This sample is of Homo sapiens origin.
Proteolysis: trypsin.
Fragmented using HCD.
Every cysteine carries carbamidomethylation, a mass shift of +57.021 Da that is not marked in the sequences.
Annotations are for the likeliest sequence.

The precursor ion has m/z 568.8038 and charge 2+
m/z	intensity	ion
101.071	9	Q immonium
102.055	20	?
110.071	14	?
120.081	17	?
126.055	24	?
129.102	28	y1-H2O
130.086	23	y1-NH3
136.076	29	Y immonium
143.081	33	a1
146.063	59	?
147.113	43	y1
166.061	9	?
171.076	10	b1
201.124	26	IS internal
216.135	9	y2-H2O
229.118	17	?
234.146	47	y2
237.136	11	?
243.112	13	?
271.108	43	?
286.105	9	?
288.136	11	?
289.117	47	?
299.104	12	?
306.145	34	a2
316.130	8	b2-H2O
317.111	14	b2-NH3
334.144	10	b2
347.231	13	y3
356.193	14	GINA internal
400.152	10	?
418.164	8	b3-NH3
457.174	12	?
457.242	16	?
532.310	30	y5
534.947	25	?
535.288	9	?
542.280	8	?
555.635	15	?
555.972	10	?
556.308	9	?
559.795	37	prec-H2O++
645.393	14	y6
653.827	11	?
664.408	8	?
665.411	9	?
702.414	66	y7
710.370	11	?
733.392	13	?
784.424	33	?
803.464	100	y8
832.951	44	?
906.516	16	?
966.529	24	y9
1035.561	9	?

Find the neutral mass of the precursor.
It is 1135.593 Da, since (m/z − 1.00728) × 2 gives that value.

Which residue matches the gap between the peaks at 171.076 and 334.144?
Between the peaks lies a gap of 163.068, matching tyrosine (Y), for which the residue mass is 163.063.

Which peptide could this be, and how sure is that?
{"(ac)-QYTGINAISK": "99%"}